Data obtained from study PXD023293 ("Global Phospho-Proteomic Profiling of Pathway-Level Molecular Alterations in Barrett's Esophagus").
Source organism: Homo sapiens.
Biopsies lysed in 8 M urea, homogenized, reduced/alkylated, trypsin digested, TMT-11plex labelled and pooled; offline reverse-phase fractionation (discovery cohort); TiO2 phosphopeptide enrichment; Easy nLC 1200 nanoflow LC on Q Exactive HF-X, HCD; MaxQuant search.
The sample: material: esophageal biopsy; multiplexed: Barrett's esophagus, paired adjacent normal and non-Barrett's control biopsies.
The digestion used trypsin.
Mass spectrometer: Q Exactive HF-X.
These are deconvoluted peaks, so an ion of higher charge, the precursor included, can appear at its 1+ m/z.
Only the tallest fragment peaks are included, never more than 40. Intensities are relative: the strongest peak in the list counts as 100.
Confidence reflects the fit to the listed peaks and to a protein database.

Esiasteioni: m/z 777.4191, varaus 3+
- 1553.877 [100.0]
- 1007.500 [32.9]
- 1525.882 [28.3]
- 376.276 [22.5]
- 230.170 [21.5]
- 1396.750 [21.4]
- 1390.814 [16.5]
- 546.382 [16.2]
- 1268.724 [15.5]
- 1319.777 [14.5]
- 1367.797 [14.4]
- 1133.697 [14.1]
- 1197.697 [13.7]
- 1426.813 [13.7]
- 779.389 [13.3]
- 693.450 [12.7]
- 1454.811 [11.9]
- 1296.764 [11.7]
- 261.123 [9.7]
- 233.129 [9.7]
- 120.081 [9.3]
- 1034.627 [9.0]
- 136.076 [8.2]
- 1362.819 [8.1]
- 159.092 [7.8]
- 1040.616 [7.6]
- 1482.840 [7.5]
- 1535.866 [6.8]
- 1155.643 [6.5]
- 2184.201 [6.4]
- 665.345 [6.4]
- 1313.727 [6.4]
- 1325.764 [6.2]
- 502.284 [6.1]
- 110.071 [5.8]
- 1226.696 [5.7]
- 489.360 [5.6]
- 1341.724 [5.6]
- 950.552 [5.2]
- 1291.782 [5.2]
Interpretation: (+229.16)-NASYNLDPYIQEFGIK(+229.16)
Confidence: 0.99
Explained intensity: 30% | Bond coverage: 10 of 15 | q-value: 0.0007 | Protein match: Protein argonaute-1 (AGO1, Q9UL18) | Neutral mass: 2329.235 Da | Order not fixed by the main ion series: N1-S3, L6-D7, Y9-I10, Q11-E12
Ion assignments:
- 120.081: immonium F
- 136.076: immonium Y
- 230.170: intact tag
- 376.276: y1
- 489.360: y2
- 502.284: b3
- 546.382: y3
- 665.345: b4
- 693.450: y4
- 779.389: b5
- 950.552: y6
- 1007.500: b7
- 1226.696: y8